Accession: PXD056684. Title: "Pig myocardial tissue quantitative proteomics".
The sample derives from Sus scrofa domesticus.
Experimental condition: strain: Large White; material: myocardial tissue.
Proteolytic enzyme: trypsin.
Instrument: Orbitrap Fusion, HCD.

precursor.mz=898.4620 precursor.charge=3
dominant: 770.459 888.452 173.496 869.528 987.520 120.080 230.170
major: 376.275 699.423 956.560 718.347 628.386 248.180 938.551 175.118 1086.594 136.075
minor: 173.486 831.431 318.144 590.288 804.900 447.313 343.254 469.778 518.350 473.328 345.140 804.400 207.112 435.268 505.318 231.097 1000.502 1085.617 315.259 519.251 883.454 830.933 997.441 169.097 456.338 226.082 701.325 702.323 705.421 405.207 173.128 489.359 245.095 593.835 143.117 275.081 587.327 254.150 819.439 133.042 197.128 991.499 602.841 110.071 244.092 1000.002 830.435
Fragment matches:
| m/z | ion |
|---|---|
| 175.12 | y(1) +R |
| 405.21 | y(3) +TE |
| 519.25 | y(4) +N |
| 590.29 | y(5) +A |
| 718.35 | y(6) +Q |
| 831.43 | y(7) +I |
| 888.45 | y(8) +G |
| 987.52 | y(9) +V |
| 1086.59 | y(10) +V |
| 343.25 | b(1) +[+229.1629]-L |
| 456.34 | b(2) +L |
| 628.39 | b(4) +GD |
| 699.42 | b(5) +A |
| 770.46 | b(6) +A |
| 869.53 | b(7) +V |
| 956.56 | b(8) +S |
| 701.33 | y(6)-NH3 |
| 938.55 | b(8)-H2O |
| 1085.62 | b(9)-H2O |
| 315.26 | a(1) |
| 226.08 | internal EN-H2O |
| 231.10 | internal TE |
| 244.09 | internal EN |
| 275.08 | internal NC[+57.0215] |
| 345.14 | internal TEN |
| 120.08 | imm. F |
| 133.04 | imm. C(cam) |
| 230.17 | cleaved tag |
Assignment: [+229.1629]-LLGDAAVSFTENC[+57.0215]VVGIQANTER
Estimated confidence: 0.99
Alternative assignments: n/a
Chemical formula: C112[13C]4H190N31[15N]O39S; Calculated monoisotopic mass: 2692.3693 Da; Bonds covered: 16 of 22; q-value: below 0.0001